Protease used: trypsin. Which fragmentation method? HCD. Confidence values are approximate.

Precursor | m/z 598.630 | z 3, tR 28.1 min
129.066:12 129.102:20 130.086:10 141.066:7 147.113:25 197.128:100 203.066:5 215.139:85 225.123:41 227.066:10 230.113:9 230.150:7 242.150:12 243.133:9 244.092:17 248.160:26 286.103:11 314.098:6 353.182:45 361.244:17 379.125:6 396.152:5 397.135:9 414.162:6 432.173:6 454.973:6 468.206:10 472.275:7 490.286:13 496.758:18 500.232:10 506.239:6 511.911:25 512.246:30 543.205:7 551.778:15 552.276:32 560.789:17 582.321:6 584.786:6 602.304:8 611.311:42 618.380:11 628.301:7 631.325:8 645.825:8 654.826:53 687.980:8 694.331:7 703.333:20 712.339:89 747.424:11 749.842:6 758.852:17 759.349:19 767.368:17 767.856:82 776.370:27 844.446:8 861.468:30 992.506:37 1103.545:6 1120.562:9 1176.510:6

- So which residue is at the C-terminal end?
  Lysine (K).

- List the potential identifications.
  ELQDSTQMNEKELTK
Confidence: 0.90

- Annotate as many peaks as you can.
  147.11,y1
248.16,y2
361.24,y3
490.29,y4
618.38,y5
747.42,y6
861.47,y7
992.51,y8
496.76,y8^2
1120.56,y9
560.79,y9^2
611.31,y10^2
654.83,y11^2
712.34,y12^2
776.37,y13^2
243.13,b2
129.10,y1-H2O
130.09,y1-NH3
230.15,y2-H2O
472.28,y4-H2O
844.45,y7-NH3
1103.55,y9-NH3
551.78,y9-H2O^2
552.28,y9-NH3^2
602.30,y10-H2O^2
645.83,y11-H2O^2
703.33,y12-H2O^2
767.37,y13-H2O^2
767.86,y13-NH3^2
225.12,b2-H2O
353.18,b3-H2O
468.21,b4-H2O
215.14,a2
203.07,int(DS)
230.11,int(TQ)
242.15,int(LQ)
244.09,int(QD)
432.17,int(QDST)

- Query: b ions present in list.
  b2.

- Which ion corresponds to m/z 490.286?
  That's y4 at m/z 490.286, in other words the last 4 residues (ELTK), charge 1+.

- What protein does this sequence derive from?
  Cullin-2 (CUL2, Q13617), residues 598 to 612.